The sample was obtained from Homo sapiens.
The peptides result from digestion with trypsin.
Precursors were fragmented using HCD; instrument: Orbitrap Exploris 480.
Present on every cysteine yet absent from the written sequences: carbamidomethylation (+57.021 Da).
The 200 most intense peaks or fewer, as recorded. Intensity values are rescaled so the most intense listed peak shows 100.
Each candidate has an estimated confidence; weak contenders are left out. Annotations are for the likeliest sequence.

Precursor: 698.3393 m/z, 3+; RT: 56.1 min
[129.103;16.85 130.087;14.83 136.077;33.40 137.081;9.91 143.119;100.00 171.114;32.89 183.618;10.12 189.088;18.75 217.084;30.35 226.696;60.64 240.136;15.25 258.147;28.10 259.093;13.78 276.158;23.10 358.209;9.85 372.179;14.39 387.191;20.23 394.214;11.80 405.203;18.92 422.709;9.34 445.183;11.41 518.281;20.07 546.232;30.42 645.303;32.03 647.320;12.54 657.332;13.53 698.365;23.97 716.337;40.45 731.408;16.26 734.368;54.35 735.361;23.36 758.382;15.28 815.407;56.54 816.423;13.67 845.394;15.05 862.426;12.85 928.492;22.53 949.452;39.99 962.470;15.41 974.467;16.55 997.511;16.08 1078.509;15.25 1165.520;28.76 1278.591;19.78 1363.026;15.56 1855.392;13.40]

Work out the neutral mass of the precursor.
2091.996 Da = 3 × (m/z − 1.00728).

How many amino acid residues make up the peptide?
Length: 19 residues.

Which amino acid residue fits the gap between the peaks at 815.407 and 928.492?
The gap comes to 113.085. The residue that fits is leucine or isoleucine (L/I), residue mass 113.084.

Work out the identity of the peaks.
276.158 -> y2 +EK, 405.203 -> y3 +E, 518.281 -> y4 +L, 647.320 -> y5 +E, 734.368 -> y6 +S, 862.426 -> y7 +Q, 949.452 -> y8 +S, 1078.509 -> y9 +E, 1165.520 -> y10 +S, 1278.591 -> y11 +L, 171.114 -> b2 +AV, 716.337 -> b7, 815.407 -> b8 +V, 928.492 -> b9 +L, 129.103 -> y1-H2O, 130.087 -> y1-NH3, 258.147 -> y2-H2O, 387.191 -> y3-H2O, 845.394 -> y7-NH3, 422.709 -> y7-H2O++, 997.511 -> b10-H2O, 143.119 -> a2, 189.088 -> internal TS, 217.084 -> internal SE, 259.093 -> internal EE, 372.179 -> internal ELE, 445.183 -> internal SGHY, 136.077 -> immonium Y, 137.081 -> immonium Y iso1

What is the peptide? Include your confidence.
* AVTSGHYVLSESQSELEEK, near certain

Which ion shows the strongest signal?
The ion observed at m/z 143.119 is a2. It represents the first 2 residues (AV), charge 1+, minus CO.

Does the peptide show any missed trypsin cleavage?
None were missed.

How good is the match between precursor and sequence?
That is an error of 0.0 ppm, since the calculated m/z is 698.3393.

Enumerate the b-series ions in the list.
b2, b7, b8 and b9.